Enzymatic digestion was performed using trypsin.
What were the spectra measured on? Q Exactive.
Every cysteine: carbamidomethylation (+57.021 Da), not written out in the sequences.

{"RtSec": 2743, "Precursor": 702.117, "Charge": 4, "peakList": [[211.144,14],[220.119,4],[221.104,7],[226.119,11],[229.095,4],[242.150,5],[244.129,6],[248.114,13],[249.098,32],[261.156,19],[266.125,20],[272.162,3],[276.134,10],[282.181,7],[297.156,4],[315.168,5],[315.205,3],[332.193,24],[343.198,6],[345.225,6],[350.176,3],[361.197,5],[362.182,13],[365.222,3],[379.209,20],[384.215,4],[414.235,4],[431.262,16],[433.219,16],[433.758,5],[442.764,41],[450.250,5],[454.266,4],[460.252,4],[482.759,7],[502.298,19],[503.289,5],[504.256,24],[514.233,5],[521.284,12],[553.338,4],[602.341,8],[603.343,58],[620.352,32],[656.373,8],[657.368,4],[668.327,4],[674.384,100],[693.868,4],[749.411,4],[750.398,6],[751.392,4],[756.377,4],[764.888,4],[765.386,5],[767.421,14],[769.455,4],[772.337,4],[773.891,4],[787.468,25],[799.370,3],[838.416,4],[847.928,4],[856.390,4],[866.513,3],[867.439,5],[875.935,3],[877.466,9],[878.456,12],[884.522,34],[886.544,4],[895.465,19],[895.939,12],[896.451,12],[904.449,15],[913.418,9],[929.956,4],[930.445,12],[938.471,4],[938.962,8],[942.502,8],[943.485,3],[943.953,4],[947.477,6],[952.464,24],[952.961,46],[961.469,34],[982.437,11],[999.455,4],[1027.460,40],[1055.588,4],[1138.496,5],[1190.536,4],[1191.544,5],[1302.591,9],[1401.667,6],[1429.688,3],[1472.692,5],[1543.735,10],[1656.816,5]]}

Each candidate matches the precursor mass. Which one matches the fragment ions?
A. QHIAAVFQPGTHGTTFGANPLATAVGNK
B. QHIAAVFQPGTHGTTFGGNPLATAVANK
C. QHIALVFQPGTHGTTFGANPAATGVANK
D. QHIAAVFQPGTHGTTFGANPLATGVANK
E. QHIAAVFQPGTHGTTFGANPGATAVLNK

The answer is B.

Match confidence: secure, 99%
Interpreted peaks:
y7: 674.384
y6: 603.343
b19-NH3^2: 952.961
y9^2: 442.764
y9: 884.522
b19^2: 961.469
b2-NH3: 249.098
b6: 620.352
y8: 787.468
b19-H2O^2: 952.464
b5-NH3: 504.256
y3: 332.193
b3: 379.209
b2: 266.125
y2: 261.156
y5: 502.298
b4-NH3: 433.219
y4: 431.262
b18^2: 904.449
b7: 767.421
int PL: 211.144
b2-H2O: 248.114
b3-NH3: 362.182
b8-NH3: 878.456
b18-NH3^2: 895.939
b18-NH3^2 isotope: 896.451
b5: 521.284
int QP: 226.119
int FQ: 276.134
b8-H2O: 877.466
b6-H2O: 602.341
y7-H2O: 656.373
int PLA: 282.181
y20-NH3^2: 947.477
b7-NH3: 750.398
int ATAV: 343.198
y2-NH3: 244.129
b4: 450.250
y3-NH3: 315.168
y9-H2O^2: 433.758
b3-H2O: 361.197
int AAV: 242.150
b15-NH3^2: 765.386
b16-H2O^2: 838.416
y7-H2O isotope: 657.368
b15-H2O^2: 764.888
int PLATA: 454.266
b7-H2O: 749.411
y16-NH3^2: 751.392
y4-NH3: 414.235
y11: 1055.588
int GGN: 229.095
b15^2: 773.891
b7^2: 384.215
y8-H2O: 769.455
int PLATAV: 553.338
int TAV: 272.162
int TTF: 350.176
y9-H2O: 866.513
b17^2: 875.935